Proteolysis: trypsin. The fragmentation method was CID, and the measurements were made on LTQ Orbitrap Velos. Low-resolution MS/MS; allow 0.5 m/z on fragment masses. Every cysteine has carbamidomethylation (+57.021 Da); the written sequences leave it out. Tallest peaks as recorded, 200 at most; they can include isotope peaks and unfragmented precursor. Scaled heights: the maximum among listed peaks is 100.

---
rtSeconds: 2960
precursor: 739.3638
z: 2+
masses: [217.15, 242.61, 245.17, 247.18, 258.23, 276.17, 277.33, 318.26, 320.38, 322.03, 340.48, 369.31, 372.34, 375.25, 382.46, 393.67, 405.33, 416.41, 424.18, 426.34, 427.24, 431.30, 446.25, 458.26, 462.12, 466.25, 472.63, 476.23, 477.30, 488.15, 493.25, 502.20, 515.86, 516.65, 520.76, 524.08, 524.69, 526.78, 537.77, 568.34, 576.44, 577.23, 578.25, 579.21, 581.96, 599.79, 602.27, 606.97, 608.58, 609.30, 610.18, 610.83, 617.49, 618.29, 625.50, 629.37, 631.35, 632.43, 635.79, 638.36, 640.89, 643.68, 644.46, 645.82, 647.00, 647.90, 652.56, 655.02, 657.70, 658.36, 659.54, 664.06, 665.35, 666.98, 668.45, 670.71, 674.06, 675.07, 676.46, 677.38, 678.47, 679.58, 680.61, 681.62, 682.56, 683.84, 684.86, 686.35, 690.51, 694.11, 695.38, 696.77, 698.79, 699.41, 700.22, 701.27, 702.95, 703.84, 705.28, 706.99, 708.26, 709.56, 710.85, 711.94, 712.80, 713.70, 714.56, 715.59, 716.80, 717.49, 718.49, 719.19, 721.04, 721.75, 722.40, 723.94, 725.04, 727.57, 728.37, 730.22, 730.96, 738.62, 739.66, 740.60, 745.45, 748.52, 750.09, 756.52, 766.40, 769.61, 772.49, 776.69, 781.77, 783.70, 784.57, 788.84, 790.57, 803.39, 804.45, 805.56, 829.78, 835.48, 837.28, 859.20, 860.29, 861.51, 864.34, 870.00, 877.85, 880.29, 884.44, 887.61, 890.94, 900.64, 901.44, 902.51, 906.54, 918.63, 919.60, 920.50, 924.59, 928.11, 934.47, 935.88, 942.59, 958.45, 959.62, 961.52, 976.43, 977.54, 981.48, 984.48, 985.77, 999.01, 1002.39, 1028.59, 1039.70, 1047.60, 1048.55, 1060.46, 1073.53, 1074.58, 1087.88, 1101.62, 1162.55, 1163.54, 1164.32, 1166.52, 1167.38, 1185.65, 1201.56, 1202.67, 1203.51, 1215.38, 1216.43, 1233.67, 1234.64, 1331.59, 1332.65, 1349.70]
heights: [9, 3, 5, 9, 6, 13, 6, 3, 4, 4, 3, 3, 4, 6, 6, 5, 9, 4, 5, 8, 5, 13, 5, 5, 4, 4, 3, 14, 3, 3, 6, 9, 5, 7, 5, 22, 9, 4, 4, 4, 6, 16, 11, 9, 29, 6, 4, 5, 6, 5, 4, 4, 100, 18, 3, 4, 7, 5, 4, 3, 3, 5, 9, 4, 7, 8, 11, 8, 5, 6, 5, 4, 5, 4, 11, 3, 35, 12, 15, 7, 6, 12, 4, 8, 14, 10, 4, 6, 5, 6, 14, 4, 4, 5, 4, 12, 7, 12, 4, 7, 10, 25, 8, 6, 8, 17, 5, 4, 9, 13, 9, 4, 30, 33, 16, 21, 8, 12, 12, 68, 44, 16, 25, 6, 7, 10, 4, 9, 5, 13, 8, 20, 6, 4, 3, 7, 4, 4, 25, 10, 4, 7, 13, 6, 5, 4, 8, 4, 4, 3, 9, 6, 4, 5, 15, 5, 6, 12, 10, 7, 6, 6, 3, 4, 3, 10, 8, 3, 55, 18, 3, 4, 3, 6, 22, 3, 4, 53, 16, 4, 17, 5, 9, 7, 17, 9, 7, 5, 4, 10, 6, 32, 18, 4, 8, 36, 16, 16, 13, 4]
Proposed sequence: no peptide assigned